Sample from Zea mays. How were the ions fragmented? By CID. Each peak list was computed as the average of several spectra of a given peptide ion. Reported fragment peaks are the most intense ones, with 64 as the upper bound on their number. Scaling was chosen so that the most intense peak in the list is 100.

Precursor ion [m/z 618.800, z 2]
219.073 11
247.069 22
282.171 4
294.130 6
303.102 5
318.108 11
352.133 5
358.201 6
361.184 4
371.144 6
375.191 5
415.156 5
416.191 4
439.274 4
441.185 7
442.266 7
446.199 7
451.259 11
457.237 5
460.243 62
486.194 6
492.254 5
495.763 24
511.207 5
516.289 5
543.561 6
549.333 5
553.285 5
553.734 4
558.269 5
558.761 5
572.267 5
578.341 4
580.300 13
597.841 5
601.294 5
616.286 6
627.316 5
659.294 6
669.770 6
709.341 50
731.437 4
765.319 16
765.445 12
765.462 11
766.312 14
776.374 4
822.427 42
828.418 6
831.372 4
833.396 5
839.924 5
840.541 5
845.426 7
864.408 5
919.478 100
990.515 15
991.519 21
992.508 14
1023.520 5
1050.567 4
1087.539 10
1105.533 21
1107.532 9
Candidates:
1. MDAPLEEYLR | very strong
Modifications: none
Chemical formula: C54H85N13O18S
Monoisotopic mass: 1235.5856 Da
Matched intensity: 55%
Bonds covered: 7 of 9
Order not shown by the fragments: Y8-R10
Peak identities: 219.073 = a2, 247.069 = b2, 318.108 = b3, 415.156 = b4, 451.259 = y3, 460.243 = y7^2, 495.763 = y8^2, 580.300 = y4, 709.341 = y5, 822.427 = y6, 919.478 = y7, 990.515 = y8, 1087.539 = y9-18, 1105.533 = y9